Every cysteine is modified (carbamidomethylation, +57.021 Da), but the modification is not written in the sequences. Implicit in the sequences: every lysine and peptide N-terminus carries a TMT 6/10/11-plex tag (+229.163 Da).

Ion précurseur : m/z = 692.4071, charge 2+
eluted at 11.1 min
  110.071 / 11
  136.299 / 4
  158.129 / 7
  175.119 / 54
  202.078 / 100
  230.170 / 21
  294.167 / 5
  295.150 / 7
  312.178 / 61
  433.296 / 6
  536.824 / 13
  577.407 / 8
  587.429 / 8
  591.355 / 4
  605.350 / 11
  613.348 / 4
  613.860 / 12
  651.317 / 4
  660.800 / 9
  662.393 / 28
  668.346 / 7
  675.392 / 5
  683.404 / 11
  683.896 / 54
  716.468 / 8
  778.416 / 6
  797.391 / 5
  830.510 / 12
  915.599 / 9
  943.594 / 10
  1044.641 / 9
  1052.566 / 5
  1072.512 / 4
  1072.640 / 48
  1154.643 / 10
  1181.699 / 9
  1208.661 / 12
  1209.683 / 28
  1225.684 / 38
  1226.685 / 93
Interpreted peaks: {"312.178": "y2", "175.119": "y1", "683.896": "parent-NH3 2+", "1072.640": "b5", "1209.683": "b6", "230.170": "tag ion", "536.824": "b5 2+", "830.510": "b3", "605.350": "b6 2+", "110.071": "imm H", "683.404": "parent-H2O 2+", "943.594": "b4", "1181.699": "a6", "1044.641": "a5", "915.599": "a4", "716.468": "b2", "587.429": "b1", "668.346": "y5", "295.150": "y2-NH3", "797.391": "y6", "294.167": "y2-H2O", "651.317": "y5-NH3"}
Putative peptide: KENIEHR
Reliability: 0.99
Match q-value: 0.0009

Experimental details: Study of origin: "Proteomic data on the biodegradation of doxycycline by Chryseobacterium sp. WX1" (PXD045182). organism=Chryseobacterium sp. P567. Sample conditions: strain: WX1; material: cells; time: 24 h; medium: doxycycline degradation medium. For digestion, trypsin was used. Data were collected with HCD fragmentation on Orbitrap Exploris 480.